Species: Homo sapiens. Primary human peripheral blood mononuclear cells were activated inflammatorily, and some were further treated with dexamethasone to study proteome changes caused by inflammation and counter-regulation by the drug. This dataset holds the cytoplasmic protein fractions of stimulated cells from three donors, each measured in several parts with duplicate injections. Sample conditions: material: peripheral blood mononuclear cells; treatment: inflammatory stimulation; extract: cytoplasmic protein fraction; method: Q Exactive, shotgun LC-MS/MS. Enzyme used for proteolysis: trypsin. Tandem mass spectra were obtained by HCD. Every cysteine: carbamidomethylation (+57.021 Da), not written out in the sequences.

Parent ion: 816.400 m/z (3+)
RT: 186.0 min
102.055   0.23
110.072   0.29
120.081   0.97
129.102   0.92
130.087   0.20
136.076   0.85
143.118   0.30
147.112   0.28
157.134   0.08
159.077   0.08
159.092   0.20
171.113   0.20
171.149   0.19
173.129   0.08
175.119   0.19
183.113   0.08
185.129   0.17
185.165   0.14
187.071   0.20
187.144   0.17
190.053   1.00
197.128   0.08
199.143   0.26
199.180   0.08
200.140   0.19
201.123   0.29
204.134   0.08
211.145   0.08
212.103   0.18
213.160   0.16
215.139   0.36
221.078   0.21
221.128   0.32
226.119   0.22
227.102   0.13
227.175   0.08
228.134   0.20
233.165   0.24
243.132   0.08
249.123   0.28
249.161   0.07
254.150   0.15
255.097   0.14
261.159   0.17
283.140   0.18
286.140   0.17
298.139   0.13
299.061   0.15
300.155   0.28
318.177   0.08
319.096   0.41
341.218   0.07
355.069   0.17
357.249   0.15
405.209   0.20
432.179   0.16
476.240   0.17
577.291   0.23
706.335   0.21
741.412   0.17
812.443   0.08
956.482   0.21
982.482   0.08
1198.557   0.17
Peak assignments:
mz,ion
147.11,y1
318.18,y3
405.21,y4
577.29,y6
706.34,y7
982.48,y9
1198.56,y11
190.05,b1
319.10,b2
432.18,b3
129.10,y1-18
130.09,y1-17
255.10,b2-64
300.16,internal ELG
102.06,imm(E)
136.08,imm(Y)
Candidates, best first:
1) [+42.0106]-M[+15.9949]ELGELLYNKSEYIETASGNK (prob. 90%)
Modified residues: acetylation on the N-terminus and oxidation on M1 | Protein: Dynactin subunit 5 (DCTN5, Q9BTE1) | Position in protein: 1-21 | Protein's organism: Homo sapiens | Stretches of unproven order: G4-K10, S11-E12, Y13-I14, T16-A17, G19-N20